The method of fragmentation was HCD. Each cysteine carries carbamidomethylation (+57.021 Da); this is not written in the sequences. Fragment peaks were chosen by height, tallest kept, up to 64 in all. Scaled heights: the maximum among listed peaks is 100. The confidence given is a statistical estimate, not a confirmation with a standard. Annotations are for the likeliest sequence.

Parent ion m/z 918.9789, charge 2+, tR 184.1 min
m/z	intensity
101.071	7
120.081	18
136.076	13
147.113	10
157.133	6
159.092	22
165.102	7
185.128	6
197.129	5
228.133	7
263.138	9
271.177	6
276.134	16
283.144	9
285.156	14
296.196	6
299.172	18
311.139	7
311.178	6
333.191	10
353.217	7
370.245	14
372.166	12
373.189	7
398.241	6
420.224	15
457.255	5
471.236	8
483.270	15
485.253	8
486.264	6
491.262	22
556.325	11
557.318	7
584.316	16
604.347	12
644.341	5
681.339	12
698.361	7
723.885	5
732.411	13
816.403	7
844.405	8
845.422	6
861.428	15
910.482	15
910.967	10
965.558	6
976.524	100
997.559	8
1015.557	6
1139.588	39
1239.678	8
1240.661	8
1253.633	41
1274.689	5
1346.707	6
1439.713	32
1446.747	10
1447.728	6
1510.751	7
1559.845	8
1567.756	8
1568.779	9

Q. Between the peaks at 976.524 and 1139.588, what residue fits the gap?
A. The interval measures 163.064 and matches tyrosine (Y), residue mass 163.063.

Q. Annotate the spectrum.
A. 101.071: imm Q, 120.081: imm F, 136.076: imm Y, 147.113: y1, 157.133: int. IA-CO, 159.092: imm W, 185.128: int. IA, 228.133: int. GIG, 276.134: int. FQ, 299.172: int. GIGA, 333.191: y2, 370.245: a5, 372.166: int. AWN, 373.189: int. PFQ, 398.241: b5, 420.224: y3, 491.262: y4, 556.325: a6, 584.316: b6, 604.347: y5, 644.341: int. PFQIAS, 681.339: b7-NH3, 698.361: b7, 732.411: y6, 844.405: b8-NH3, 861.428: b8, 976.524: y8, 1139.588: y9, 1253.633: y10, 1346.707: b12, 1439.713: y11, 1510.751: y12, 1567.756: y13

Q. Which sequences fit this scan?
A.
1) VGIGAWNYPFQIASWK (99%)

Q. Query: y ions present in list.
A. y1, y2, y3, y4, y5, y6, y8, y9, y10, y11, y12 and y13.

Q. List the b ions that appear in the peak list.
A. b5, b6, b7, b8 and b12.

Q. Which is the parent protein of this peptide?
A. 4-trimethylaminobutyraldehyde dehydrogenase (ALDH9A1, P49189), residues 151 to 166.